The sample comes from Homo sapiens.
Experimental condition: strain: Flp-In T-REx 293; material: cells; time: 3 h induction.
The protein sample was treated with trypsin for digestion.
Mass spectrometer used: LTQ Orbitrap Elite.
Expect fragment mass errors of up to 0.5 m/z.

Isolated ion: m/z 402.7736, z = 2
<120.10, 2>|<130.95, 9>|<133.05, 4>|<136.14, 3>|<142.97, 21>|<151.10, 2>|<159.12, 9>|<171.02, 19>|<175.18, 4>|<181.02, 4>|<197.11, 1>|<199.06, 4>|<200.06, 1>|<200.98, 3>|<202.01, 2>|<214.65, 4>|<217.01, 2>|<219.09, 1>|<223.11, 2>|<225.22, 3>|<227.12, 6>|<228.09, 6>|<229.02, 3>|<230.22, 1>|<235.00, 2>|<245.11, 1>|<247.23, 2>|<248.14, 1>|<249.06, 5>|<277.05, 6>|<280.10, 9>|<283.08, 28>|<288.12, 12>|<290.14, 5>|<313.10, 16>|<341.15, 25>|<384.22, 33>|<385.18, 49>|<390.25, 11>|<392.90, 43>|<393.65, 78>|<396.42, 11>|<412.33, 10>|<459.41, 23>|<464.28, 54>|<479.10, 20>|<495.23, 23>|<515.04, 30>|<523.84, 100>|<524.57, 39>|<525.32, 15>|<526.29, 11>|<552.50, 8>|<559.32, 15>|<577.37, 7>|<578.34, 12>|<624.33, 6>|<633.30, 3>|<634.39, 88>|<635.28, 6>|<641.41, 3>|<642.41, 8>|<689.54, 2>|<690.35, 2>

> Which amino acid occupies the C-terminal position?
That is arginine (R).

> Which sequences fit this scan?
GIGLAIVR[Label:13C(6)]
How sure: confident

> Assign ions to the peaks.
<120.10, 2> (unknown)|<130.95, 9> (unknown)|<133.05, 4> (unknown)|<136.14, 3> (unknown)|<142.97, 21> (a2)|<151.10, 2> (unknown)|<159.12, 9> (unknown)|<171.02, 19> (b2)|<175.18, 4> (unknown)|<181.02, 4> (y1)|<197.11, 1> (unknown)|<199.06, 4> (unknown)|<200.06, 1> (unknown)|<200.98, 3> (unknown)|<202.01, 2> (unknown)|<214.65, 4> (unknown)|<217.01, 2> (unknown)|<219.09, 1> (unknown)|<223.11, 2> (unknown)|<225.22, 3> (unknown)|<227.12, 6> (unknown)|<228.09, 6> (b3)|<229.02, 3> (unknown)|<230.22, 1> (unknown)|<235.00, 2> (unknown)|<245.11, 1> (unknown)|<247.23, 2> (unknown)|<248.14, 1> (unknown)|<249.06, 5> (unknown)|<277.05, 6> (unknown)|<280.10, 9> (y2)|<283.08, 28> (unknown)|<288.12, 12> (unknown)|<290.14, 5> (unknown)|<313.10, 16> (unknown)|<341.15, 25> (b4)|<384.22, 33> (unknown)|<385.18, 49> (unknown)|<390.25, 11> (unknown)|<392.90, 43> (unknown)|<393.65, 78> (p-H2O++)|<396.42, 11> (unknown)|<412.33, 10> (b5)|<459.41, 23> (unknown)|<464.28, 54> (y4)|<479.10, 20> (unknown)|<495.23, 23> (unknown)|<515.04, 30> (unknown)|<523.84, 100> (unknown)|<524.57, 39> (unknown)|<525.32, 15> (b6)|<526.29, 11> (unknown)|<552.50, 8> (unknown)|<559.32, 15> (y5-H2O)|<577.37, 7> (y5)|<578.34, 12> (unknown)|<624.33, 6> (b7)|<633.30, 3> (unknown)|<634.39, 88> (y6)|<635.28, 6> (y6 M+1)|<641.41, 3> (unknown)|<642.41, 8> (unknown)|<689.54, 2> (unknown)|<690.35, 2> (unknown)

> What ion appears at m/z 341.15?
The signal at m/z 341.15 corresponds to b4, namely the first 4 residues (GIGL), charge 1+.

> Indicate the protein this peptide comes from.
Carbonyl reductase [NADPH] 1 (CBR1, P16152), residues 16 to 23.

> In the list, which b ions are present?
b2, b3, b4, b5, b6 and b7.

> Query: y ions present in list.
y1, y2, y4, y5 and y6.